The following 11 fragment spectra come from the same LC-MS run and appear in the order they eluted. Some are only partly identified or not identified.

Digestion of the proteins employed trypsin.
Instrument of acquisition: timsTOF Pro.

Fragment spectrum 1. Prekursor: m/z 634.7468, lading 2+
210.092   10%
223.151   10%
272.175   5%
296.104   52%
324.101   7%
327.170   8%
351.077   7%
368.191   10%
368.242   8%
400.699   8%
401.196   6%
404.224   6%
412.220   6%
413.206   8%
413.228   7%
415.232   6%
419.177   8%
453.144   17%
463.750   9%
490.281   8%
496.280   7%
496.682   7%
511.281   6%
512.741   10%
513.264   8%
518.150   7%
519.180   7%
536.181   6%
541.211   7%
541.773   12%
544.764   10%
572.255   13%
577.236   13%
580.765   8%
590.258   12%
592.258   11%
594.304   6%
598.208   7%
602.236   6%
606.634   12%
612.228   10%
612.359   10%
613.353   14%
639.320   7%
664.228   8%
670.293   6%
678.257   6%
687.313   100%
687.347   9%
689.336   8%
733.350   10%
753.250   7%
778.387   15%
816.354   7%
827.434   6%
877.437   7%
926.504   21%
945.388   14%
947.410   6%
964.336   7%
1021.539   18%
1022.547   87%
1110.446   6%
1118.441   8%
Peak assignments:
m/z 590.258: y5
m/z 687.313: y6
m/z 816.354: y7
m/z 324.101: b2
m/z 453.144: b3
m/z 572.255: y5-18
m/z 670.293: y6-17
m/z 296.104: a2
m/z 541.211: internal-PPGEC(cam)
Likeliest peptide: C(cam)YEEPPGEC(cam)K (0.90)
Formula: C52H77N13O20S2; Measured neutral mass: 1267.479 Da; Residues whose order the peaks leave open: C1-Y2, P6-K10

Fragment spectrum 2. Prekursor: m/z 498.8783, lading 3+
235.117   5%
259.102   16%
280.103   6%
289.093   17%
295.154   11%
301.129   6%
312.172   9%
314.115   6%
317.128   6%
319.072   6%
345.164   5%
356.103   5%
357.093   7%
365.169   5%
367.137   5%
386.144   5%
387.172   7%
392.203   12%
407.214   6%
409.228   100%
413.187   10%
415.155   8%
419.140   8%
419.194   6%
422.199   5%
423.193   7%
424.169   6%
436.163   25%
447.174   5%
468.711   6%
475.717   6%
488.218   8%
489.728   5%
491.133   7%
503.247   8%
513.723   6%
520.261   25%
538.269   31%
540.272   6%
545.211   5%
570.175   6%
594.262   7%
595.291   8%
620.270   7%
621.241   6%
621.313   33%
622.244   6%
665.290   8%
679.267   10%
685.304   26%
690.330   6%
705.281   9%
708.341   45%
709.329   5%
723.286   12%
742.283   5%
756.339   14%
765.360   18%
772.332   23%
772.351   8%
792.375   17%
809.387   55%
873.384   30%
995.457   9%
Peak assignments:
m/z 312.172: y2
m/z 409.228: y3
m/z 538.269: y4
m/z 685.304: y5
m/z 772.332: y6
m/z 873.384: y7
m/z 289.093: b2
m/z 436.163: b3
m/z 622.244: b4
m/z 723.286: b5
m/z 295.154: y2-17
m/z 392.203: y3-17
m/z 520.261: y4-18
m/z 708.341: y6-64
m/z 809.387: y7-64
m/z 995.457: y8-64
m/z 419.140: b3-17
m/z 705.281: b5-18
m/z 235.117: internal-PH
Likeliest peptide: C(cam)QFWTSM(ox)EPHR (0.99)
Formula: C64H91N19O19S2; Measured neutral mass: 1493.613 Da; Residues whose order the peaks leave open: C1-Q2, H10-R11

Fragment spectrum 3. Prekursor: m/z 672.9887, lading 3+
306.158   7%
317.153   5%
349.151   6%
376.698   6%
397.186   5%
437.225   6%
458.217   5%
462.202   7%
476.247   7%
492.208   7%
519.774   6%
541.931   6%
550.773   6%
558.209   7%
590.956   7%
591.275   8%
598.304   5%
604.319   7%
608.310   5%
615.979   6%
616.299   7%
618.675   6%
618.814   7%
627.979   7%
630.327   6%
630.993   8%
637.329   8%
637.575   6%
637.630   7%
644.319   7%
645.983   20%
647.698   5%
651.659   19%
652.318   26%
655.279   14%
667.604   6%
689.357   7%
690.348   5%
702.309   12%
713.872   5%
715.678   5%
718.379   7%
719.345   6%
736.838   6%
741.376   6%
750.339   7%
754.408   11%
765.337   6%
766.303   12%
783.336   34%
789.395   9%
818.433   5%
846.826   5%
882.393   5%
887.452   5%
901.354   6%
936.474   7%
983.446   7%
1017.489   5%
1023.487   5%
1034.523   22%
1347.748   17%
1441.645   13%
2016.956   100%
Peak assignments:
m/z 655.279: y5
m/z 783.336: y6
m/z 882.393: y7
m/z 983.446: y8
m/z 476.247: b4
m/z 690.348: b6
m/z 818.433: b7
m/z 1034.523: b9
m/z 492.208: y4-64
m/z 591.275: y5-64
m/z 765.337: y6-18
m/z 766.303: y6-17
m/z 1017.489: b9-17
m/z 651.659: precursor-64(3+)
m/z 2016.956: precursor
Likeliest peptide: AEFKVDKDTTVQVDM(ox)M(ox)K (0.90)
Formula: C85H141N21O31S2; Measured neutral mass: 2015.944 Da; Residues whose order the peaks leave open: A1-K4, V5-D6, D8-T9, V13-K17

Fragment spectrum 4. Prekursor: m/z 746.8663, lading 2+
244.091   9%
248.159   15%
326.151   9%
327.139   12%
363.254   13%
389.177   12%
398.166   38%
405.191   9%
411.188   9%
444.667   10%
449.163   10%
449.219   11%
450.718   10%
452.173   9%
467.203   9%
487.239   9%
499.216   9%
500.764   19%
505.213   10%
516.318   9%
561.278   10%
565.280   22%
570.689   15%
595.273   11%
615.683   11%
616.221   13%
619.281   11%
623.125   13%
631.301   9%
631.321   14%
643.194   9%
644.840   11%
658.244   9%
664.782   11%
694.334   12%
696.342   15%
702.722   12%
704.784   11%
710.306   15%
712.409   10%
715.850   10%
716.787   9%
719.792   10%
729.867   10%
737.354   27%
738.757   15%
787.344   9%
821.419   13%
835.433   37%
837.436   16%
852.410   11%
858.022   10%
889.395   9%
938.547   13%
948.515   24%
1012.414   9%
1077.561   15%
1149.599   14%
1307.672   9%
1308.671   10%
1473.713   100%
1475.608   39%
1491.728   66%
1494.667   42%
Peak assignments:
m/z 248.159: y2
m/z 835.433: y7
m/z 948.515: y8
m/z 1077.561: y9
m/z 244.091: b3
m/z 644.840: y12-18(2+)
m/z 398.166: b5-18
Likeliest peptide: GEGTAELTNQMITK (0.90)
Formula: C61H105N17O24S; Measured neutral mass: 1491.718 Da; Residues whose order the peaks leave open: G1-G3, T4-A5, T8-I12, T13-K14

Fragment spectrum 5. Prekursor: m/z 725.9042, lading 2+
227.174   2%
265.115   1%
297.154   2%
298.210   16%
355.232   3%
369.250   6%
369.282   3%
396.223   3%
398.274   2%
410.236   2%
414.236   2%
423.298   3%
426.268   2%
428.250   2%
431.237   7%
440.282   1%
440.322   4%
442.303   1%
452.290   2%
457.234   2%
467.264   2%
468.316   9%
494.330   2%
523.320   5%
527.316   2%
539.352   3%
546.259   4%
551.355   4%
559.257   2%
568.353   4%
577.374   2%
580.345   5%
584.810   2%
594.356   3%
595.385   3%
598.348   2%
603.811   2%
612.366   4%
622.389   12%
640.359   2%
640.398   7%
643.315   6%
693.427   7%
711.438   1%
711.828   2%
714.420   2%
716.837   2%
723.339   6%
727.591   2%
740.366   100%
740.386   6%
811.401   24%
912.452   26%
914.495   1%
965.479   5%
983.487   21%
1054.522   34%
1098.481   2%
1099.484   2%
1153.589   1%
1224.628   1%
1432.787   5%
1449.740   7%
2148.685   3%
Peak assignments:
m/z 431.237: y4
m/z 546.259: y5
m/z 643.315: y6
m/z 740.366: y7
m/z 811.401: y8
m/z 912.452: y9
m/z 983.487: y10
m/z 1054.522: y11
m/z 1153.589: y12
m/z 1224.628: y13
m/z 227.174: b2
m/z 298.210: b3
m/z 468.316: b5
m/z 539.352: b6
m/z 640.398: b7
m/z 711.438: b8
m/z 723.339: y7-17
m/z 965.479: y10-18
m/z 603.811: y13-18(2+)
m/z 622.389: b7-18
m/z 693.427: b8-18
m/z 440.322: a5
m/z 355.232: internal-LAVA
Likeliest peptide: LLAVAATAPPDAANR (0.99)
Formula: C63H107N19O20; Measured neutral mass: 1449.794 Da; Residues whose order the peaks leave open: A12-R15

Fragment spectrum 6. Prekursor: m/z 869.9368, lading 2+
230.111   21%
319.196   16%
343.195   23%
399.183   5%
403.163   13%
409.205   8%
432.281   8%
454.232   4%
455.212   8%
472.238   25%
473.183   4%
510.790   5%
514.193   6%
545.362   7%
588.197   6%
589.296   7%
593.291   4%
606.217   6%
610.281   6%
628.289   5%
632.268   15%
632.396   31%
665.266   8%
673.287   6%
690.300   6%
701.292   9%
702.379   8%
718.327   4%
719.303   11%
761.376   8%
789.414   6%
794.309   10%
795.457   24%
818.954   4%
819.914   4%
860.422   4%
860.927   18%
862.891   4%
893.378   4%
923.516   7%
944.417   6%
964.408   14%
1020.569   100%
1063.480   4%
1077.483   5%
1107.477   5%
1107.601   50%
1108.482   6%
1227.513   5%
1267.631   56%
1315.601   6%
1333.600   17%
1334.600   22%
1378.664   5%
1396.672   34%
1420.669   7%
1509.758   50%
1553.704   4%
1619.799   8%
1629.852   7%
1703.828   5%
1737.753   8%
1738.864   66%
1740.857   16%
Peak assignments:
m/z 319.196: y3
m/z 432.281: y4
m/z 545.362: y5
m/z 632.396: y6
m/z 795.457: y7
m/z 923.516: y8
m/z 1020.569: y9
m/z 510.790: y9(2+)
m/z 1107.601: y10
m/z 1267.631: y11
m/z 1396.672: y12
m/z 1509.758: y13
m/z 230.111: b2
m/z 343.195: b3
m/z 472.238: b4
m/z 632.268: b5
m/z 719.303: b6
m/z 944.417: b8
m/z 1107.477: b9
m/z 1420.669: b12
m/z 1378.664: y12-18
m/z 1619.799: y14-18
m/z 454.232: b4-18
m/z 455.212: b4-17
m/z 701.292: b6-18
m/z 860.927: precursor-18(2+)
m/z 1738.864: precursor
m/z 403.163: internal-IEC(cam)
m/z 473.183: internal-C(cam)SPQ
m/z 589.296: internal-PQYSL
m/z 702.379: internal-PQYSLI
m/z 1108.482: b9 M+1
Likeliest peptide: TQIEC(cam)SPQYSLITAK (0.99)
Formula: C75H123N19O26S; Measured neutral mass: 1737.859 Da; Residues whose order the peaks leave open: T1-Q2, T13-K15

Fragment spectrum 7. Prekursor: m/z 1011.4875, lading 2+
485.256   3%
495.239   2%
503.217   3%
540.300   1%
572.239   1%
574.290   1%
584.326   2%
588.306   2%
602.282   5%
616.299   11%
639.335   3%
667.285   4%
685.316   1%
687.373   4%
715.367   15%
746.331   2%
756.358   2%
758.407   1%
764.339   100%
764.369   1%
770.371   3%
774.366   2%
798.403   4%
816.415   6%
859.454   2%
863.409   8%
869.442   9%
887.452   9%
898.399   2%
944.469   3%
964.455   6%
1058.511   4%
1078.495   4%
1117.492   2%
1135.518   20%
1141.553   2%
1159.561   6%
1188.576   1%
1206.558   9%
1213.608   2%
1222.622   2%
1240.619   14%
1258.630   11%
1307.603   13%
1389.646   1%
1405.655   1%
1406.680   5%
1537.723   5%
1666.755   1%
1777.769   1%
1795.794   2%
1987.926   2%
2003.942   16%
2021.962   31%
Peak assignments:
m/z 495.239: y5
m/z 667.285: y7
m/z 764.339: y8
m/z 863.409: y9
m/z 964.455: y10
m/z 1078.495: y11
m/z 1135.518: y12
m/z 1206.558: y13
m/z 1307.603: y14
m/z 1406.680: y15
m/z 1537.723: y16
m/z 1666.755: y17
m/z 1795.794: y18
m/z 898.399: y18(2+)
m/z 485.256: b4
m/z 616.299: b5
m/z 715.367: b6
m/z 816.415: b7
m/z 887.452: b8
m/z 944.469: b9
m/z 1058.511: b10
m/z 1159.561: b11
m/z 1258.630: b12
m/z 746.331: y8-18
m/z 1389.646: y15-17
m/z 1777.769: y18-18
m/z 798.403: b7-18
m/z 869.442: b8-18
m/z 1141.553: b11-18
m/z 1240.619: b12-18
m/z 588.306: a5
m/z 687.373: a6
m/z 859.454: a8
m/z 2021.962: precursor
m/z 503.217: internal-LEEM
Likeliest peptide: ILEEMVTAGNTVPGDSSSSK (0.99)
Formula: C83H140N22O34S; Measured neutral mass: 2020.960 Da; Residues whose order the peaks leave open: G14-D15, S16-K20

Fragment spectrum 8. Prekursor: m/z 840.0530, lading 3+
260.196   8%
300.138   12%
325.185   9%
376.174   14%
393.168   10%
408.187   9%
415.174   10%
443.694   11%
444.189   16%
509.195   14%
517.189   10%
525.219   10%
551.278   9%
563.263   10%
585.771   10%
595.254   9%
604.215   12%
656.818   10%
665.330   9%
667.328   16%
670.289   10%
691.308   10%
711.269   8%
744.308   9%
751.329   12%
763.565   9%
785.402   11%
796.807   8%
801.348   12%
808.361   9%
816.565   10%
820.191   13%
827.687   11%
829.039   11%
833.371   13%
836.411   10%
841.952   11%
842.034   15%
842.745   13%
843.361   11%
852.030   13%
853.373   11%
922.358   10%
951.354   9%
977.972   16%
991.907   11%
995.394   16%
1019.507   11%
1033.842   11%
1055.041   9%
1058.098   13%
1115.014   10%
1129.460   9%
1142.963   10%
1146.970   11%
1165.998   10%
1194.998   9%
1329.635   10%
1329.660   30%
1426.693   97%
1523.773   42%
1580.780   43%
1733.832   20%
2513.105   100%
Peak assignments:
m/z 260.196: y2
m/z 1329.660: y12
m/z 665.330: y12(2+)
m/z 1426.693: y13
m/z 1523.773: y14
m/z 1580.780: y15
m/z 691.308: b6
m/z 995.394: b9
m/z 656.818: y12-17(2+)
Likeliest peptide: C(cam)ISQTTSC(cam)GPPPDVNDADTIELK (0.90)
Formula: C103H168N28O41S2; Measured neutral mass: 2517.137 Da; Residues whose order the peaks leave open: C1-T6, S7-C8, P12-E21, L22-K23

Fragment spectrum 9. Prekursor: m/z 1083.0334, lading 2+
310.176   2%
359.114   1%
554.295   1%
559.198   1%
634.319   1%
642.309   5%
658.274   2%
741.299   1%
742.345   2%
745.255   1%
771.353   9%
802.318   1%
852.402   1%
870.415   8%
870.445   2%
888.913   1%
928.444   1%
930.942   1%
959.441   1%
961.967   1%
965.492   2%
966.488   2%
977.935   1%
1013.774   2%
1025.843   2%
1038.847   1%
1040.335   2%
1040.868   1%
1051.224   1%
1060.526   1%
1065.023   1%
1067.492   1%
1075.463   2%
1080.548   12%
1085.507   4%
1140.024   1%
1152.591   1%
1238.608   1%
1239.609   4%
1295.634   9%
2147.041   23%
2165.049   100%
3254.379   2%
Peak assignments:
m/z 310.176: y2
m/z 1080.548: y8
m/z 1238.608: y10
m/z 1295.634: y11
m/z 642.309: b7
m/z 771.353: b8
m/z 870.415: b9
m/z 1085.507: b12
m/z 966.488: y7-17
m/z 852.402: b9-18
m/z 1067.492: b12-18
m/z 2165.049: precursor
Likeliest peptide: IVGGDEAEVGSAPWQVM(ox)LYK (0.85)
Formula: C97H149N23O31S; Measured neutral mass: 2164.052 Da; Residues whose order the peaks leave open: I1-A7, S11-A12, P13-L18, Y19-K20

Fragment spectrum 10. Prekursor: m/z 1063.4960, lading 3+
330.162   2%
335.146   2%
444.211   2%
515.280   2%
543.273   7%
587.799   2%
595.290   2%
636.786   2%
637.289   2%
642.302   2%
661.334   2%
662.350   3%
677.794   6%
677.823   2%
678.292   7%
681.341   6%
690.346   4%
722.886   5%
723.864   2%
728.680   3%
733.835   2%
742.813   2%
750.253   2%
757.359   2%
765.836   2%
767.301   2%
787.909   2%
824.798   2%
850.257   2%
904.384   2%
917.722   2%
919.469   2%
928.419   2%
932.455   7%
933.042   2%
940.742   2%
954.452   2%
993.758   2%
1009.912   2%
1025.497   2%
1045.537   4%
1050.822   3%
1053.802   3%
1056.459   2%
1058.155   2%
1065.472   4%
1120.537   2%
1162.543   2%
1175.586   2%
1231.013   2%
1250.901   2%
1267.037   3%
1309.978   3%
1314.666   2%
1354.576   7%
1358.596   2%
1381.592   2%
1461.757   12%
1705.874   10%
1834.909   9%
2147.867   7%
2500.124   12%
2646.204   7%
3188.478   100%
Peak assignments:
m/z 1354.576: y12
m/z 677.794: y12(2+)
m/z 2646.204: y23
m/z 330.162: b3
m/z 444.211: b4
m/z 543.273: b5
m/z 690.346: b6
m/z 1461.757: b13
m/z 787.909: b14(2+)
m/z 1705.874: b15
m/z 1834.909: b16
m/z 515.280: a5
m/z 662.350: a6
m/z 3188.478: precursor
m/z 678.292: y12(2+) M+1
Likeliest peptide: DTINVFPHISHTVIMEPDSMGQFEVGC(cam)K (0.45); else DTINVFPHISHTVLMEPDSMGQFEVGC(cam)K (0.45)
The I/L forms fit the peaks equally well.
Measured neutral mass: 3187.466 Da

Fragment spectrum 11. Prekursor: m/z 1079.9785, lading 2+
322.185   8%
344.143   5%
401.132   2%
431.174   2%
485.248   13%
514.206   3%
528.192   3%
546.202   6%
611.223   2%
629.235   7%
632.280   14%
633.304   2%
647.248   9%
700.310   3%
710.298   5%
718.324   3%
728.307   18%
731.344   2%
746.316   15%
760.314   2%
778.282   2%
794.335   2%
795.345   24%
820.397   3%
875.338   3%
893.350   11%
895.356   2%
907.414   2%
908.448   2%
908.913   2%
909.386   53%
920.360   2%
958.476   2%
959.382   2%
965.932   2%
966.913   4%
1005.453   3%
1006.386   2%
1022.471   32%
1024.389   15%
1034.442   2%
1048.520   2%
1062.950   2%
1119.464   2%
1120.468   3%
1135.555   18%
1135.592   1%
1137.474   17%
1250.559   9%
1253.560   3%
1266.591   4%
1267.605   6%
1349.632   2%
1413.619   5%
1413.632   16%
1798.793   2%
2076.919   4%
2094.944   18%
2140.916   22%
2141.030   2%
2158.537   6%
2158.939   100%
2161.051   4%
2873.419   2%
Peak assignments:
m/z 322.185: y2
m/z 485.248: y3
m/z 632.280: y4
m/z 795.345: y5
m/z 909.386: y6
m/z 1022.471: y7
m/z 1135.555: y8
m/z 1266.591: y9
m/z 1413.632: y10
m/z 344.143: b3
m/z 431.174: b4
m/z 546.202: b5
m/z 647.248: b6
m/z 746.316: b7
m/z 893.350: b8
m/z 1024.389: b9
m/z 1137.474: b10
m/z 1250.559: b11
m/z 731.344: y5-64
m/z 958.476: y7-64
m/z 1005.453: y7-17
m/z 1349.632: y10-64
m/z 528.192: b5-18
m/z 629.235: b6-18
m/z 728.307: b7-18
m/z 875.338: b8-18
m/z 1006.386: b9-18
m/z 1119.464: b10-18
m/z 718.324: a7
m/z 2158.939: precursor
m/z 1267.605: y9 M+1
Likeliest peptide: DLDSDTVM(ox)MLINYM(ox)YFR (0.99)
Formula: C94H143N21O31S3; Measured neutral mass: 2157.942 Da; Residues whose order the peaks leave open: D1-D3, F16-R17